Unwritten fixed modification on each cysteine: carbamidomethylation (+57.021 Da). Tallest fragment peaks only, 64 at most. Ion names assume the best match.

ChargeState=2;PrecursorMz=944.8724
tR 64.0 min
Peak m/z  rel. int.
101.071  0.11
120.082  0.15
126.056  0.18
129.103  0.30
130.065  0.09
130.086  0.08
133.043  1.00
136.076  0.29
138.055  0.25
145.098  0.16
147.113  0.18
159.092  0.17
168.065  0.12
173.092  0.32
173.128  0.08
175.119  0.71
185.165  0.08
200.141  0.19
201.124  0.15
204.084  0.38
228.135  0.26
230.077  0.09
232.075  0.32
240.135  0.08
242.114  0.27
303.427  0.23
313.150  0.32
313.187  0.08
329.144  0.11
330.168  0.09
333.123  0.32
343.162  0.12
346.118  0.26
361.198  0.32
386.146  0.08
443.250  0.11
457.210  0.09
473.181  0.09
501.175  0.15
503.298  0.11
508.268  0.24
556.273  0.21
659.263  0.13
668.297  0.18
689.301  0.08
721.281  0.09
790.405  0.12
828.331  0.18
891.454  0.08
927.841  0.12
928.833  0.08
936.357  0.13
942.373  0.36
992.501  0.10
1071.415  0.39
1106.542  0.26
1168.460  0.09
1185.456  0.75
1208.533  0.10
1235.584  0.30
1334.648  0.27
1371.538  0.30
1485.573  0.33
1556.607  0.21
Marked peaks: 133.043 C(cam) immonium | 1185.456 y_8 | 175.119 y_1 | 1071.415 y_7 | 942.373 y_6 | 1485.573 y_10 | 361.198 y_2 | 232.075 AC internal | 333.123 b_3 | 173.092 b_2 | 1371.538 y_9 | 346.118 CAN internal | 508.268 y_3 | 1556.607 y_11 | 828.331 y_5 | 668.297 y_4 | 159.092 W immonium | 145.098 a_2 | 120.082 F immonium | 501.175 b_5-NH3 | 936.357 parent-NH3++ | 386.146 b_4-H2O
Top hit: TACANWNENCCFWR
Estimated confidence: 0.99
Elemental formula: C79H109N25O24S3 | Matched intensity: 52% | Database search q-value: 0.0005 | Organism: Mus musculus | Measured neutral mass: 1887.730 Da | Residues whose order the peaks leave open: T1-A2

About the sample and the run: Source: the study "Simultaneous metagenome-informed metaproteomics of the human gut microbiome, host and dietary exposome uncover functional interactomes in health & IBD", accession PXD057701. The study's record names Homo sapiens and Mus musculus. Digest: trypsin. Fragmented using HCD.